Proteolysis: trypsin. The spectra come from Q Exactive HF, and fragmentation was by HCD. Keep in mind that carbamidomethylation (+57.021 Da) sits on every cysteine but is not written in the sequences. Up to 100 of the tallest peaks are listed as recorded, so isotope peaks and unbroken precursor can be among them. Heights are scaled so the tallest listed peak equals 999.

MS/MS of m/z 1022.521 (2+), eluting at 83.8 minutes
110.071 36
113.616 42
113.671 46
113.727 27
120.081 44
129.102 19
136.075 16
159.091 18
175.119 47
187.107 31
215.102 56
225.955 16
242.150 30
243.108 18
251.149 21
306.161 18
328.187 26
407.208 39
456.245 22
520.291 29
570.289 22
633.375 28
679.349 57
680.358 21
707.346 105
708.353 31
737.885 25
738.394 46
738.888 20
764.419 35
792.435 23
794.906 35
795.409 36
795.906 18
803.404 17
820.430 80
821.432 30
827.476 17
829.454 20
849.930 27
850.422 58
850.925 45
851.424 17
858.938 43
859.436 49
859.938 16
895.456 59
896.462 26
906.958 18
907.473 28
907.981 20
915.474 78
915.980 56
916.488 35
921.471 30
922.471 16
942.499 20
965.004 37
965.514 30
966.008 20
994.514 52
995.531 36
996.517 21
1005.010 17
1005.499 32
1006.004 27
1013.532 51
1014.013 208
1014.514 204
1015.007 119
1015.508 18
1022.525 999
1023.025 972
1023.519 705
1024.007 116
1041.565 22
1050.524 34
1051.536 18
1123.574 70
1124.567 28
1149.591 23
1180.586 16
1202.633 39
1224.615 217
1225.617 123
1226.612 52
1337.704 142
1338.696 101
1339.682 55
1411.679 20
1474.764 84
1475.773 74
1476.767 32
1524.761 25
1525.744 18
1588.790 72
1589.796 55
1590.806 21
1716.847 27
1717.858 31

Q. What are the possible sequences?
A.
1. DVIQNHLTEVMMLLTMR: very strong

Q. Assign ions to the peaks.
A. 1022.525 parent²⁺; 1023.025 parent²⁺ M+1; 1023.519 parent²⁺ M+2; 1224.615 y10; 1014.013 parent-NH3²⁺; 1014.514 parent-NH3²⁺ M+1; 1337.704 y11; 1225.617 y10 M+1; 1015.007 parent-NH3²⁺ M+2; 707.346 b6; 1338.696 y11 M+1; 1474.764 y12; 820.430 b7; 915.474 y15²⁺; 1475.773 y12 M+1; 1588.790 y13; 1123.574 y9; 895.456 y7; 850.422 y14-NH3²⁺; 679.349 a6; 215.102 b2; 915.980 y15²⁺ M+1; 1589.796 y13 M+1; 994.514 y8; 1226.612 y10 M+2; 1013.532 parent-H2O²⁺; 859.436 y14²⁺ M+1; 175.119 y1; 850.925 y14-NH3²⁺ M+1; 858.938 y14²⁺; 407.208 y3; 965.004 y16²⁺; 795.409 y13²⁺ M+1; 110.071 imm(H); 794.906 y13²⁺; 916.488 y15²⁺ M+2; 764.419 y6; 1050.524 b9; 1476.767 y12 M+2; 1717.858 y14 M+1; 708.353 b6 M+1; 187.107 a2; 821.432 b7 M+1; 921.471 b8; 242.150 int(IQ); 965.514 y16²⁺ M+1; 520.291 y4; 633.375 y5; 849.930 y14-H2O²⁺; 1716.847 y14; 328.187 b3; 896.462 y7 M+1; 737.885 y12²⁺; 1524.761 b13; 1149.591 b10; 792.435 a7; 570.289 b5; 456.245 b4; 680.358 a6 M+1; 251.149 int(HL); 1590.806 y13 M+2; 1411.679 b12; 966.008 y16²⁺ M+2; 243.108 int(QN); 906.958 y15-NH3²⁺; 795.906 y13²⁺ M+2; 306.161 y2; 1015.508 parent-NH3²⁺ M+3; 1051.536 b9 M+1; 803.404 b7-NH3; 851.424 y14-NH3²⁺ M+2; 859.938 y14²⁺ M+2; 922.471 b8 M+1

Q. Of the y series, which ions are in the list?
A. y1, y2, y3, y4, y5, y6, y7, y8, y9, y10, y11, y12, y13, y14, y15 and y16.

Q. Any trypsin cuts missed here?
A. No missed sites.

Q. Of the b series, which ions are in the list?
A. b2, b3, b4, b5, b6, b7, b8, b9, b10, b12 and b13.

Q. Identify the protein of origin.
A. Hexose-6-phosphate dehydrogenase (glucose 1-dehydrogenase) (h6pd, A0A2U9BF73), residues 267 to 283; it is shared, with other genes numbering 1.